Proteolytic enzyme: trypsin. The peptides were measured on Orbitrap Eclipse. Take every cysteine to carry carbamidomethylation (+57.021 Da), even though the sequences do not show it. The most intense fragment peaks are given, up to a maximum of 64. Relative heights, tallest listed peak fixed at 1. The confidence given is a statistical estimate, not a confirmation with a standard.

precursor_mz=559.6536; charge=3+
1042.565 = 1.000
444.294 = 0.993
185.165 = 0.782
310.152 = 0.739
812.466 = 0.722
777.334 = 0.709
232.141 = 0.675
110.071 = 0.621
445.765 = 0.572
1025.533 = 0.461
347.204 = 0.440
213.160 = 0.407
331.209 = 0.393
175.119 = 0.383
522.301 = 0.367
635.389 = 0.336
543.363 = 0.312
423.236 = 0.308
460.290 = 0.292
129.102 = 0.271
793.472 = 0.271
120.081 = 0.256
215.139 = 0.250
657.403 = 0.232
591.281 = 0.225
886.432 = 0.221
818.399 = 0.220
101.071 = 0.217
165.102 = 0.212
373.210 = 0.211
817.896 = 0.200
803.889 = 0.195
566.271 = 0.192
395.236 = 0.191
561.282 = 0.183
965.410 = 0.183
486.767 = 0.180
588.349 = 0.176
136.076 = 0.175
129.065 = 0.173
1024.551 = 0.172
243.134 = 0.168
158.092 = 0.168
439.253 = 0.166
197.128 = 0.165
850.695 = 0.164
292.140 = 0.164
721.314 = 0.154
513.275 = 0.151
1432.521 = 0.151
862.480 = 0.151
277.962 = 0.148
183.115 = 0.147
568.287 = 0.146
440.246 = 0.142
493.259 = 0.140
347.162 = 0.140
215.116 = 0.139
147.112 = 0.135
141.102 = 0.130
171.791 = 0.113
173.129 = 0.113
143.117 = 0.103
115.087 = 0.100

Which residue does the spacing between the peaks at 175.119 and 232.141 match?
They sit 57.022 apart, and that matches glycine (G) (residue mass 57.021).

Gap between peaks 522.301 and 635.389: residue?
Here the gap is 113.088, a match for leucine or isoleucine (L/I) with its residue mass of 113.084.

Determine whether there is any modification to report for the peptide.
None.

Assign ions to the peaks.
y1 +R 175.119
y2 +G 232.141
y3 +V 331.209
y4 +L 444.294
y5 +V 543.363
y6 +N 657.403
y10 1042.565
b2 +IV 213.160
b5 +ATH 522.301
b6 +I 635.389
y1-NH3 158.092
y2-NH3 215.116
y10-H2O 1024.551
y10-NH3 1025.533
y10-NH3(2+) 513.275
a2 185.165
ATH-H2O internal 292.140
ATH internal 310.152
ATHI internal 423.236
immonium H 110.071

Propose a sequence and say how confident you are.
1. IVATHIPSNSNVLVGR [99%]